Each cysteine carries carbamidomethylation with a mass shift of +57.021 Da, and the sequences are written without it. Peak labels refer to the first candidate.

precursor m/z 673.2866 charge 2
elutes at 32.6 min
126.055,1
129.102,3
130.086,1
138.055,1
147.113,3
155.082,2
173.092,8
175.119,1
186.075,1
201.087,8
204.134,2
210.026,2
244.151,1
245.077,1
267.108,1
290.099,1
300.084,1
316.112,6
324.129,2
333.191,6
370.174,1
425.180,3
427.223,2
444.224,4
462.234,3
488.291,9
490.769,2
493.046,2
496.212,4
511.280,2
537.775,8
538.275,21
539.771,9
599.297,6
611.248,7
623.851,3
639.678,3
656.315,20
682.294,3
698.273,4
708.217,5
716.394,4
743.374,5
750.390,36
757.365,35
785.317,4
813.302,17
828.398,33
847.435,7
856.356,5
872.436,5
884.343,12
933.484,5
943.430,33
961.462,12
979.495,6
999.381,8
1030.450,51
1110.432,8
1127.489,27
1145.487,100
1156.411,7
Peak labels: 147.113 is y1, 333.191 is y2, 462.234 is y3, 599.297 is y4, 656.315 is y5, 757.365 is y6, 828.398 is y7, 943.430 is y8, 1030.450 is y9, 1145.487 is y10, 201.087 is b2, 316.112 is b3, 884.343 is b9, 129.102 is y1-H2O, 130.086 is y1-NH3, 444.224 is y3-H2O, 370.174 is y6-H2O++, 1127.489 is y10-H2O, 173.092 is a2, 245.077 is internal-ED, 267.108 is internal-HE, 324.129 is internal-GHE, 425.180 is internal-TGHE
Match: AEDSDATGHEWK
Match probability: 99%
Other candidates: n/a
Calculated monoisotopic mass: 1344.5582 Da
Precursor mass error: +0.3 ppm
Explained intensity: 62%
Order not shown by the fragments: A1-E2

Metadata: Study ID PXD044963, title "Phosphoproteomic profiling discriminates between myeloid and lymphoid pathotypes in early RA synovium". Organism of origin: Homo sapiens. Experimental condition: material: synovial tissue biopsy; clinical group: rheumatoid arthritis, myeloid pathotype; treatment: none (treatment-naive); extract: total proteome. Digestion protease: trypsin. Instrument = Q Exactive.